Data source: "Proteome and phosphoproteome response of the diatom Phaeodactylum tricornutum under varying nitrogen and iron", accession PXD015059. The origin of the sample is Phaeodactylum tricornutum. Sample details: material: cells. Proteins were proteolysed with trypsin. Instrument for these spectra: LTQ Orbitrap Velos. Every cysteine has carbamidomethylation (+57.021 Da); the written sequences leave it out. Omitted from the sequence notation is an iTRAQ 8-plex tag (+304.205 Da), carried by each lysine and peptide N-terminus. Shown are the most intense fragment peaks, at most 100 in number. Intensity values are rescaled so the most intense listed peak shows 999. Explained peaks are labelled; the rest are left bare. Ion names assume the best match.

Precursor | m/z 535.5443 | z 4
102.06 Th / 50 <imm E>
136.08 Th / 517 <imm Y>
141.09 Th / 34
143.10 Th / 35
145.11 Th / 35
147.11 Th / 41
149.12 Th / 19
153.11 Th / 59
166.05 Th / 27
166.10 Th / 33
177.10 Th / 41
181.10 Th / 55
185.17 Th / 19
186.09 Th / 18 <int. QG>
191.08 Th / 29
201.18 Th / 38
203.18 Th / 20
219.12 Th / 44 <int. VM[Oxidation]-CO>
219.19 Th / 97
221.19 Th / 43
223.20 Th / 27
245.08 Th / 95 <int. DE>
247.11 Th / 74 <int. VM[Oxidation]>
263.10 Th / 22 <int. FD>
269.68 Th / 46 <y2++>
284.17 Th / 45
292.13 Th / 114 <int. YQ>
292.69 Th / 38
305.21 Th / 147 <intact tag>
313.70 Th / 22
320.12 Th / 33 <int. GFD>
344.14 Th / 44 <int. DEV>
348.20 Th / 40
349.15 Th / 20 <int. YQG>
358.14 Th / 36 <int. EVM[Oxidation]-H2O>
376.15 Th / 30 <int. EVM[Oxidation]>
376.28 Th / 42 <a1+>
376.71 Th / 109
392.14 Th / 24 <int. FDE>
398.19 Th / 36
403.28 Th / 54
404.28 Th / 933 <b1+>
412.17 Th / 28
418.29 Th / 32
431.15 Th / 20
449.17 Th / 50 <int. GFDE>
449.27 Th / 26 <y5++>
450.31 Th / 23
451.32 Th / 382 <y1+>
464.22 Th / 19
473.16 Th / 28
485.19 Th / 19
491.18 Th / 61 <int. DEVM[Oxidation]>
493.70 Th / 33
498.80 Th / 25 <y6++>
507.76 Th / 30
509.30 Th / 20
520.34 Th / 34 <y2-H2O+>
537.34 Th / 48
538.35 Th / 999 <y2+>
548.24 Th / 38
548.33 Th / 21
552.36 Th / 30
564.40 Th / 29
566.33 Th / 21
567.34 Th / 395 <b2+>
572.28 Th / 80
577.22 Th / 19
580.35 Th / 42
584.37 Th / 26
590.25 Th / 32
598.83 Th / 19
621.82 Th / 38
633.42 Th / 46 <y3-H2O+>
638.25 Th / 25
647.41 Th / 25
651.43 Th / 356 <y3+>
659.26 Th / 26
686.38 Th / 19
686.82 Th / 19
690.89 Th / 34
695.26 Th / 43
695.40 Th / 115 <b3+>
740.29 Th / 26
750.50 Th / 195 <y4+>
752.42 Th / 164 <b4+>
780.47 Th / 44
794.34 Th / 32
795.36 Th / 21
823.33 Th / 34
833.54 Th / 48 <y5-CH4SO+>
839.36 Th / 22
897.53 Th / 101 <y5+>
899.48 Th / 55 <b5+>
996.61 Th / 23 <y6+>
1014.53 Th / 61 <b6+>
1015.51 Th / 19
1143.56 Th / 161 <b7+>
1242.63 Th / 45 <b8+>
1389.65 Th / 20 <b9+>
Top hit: VYQGFDEVM[Oxidation]VLSK - firm
Calculated monoisotopic mass: 2138.1543 Da; Explained intensity: 73%; Bonds covered: 12 of 12; From protein: ABC transporter family G domain-containing protein (PTTT1_LOCUS51342, A0A8J9TN68); Position in protein: 1-13; Precursor neutral mass: 2138.148 Da; Order taken from the database: none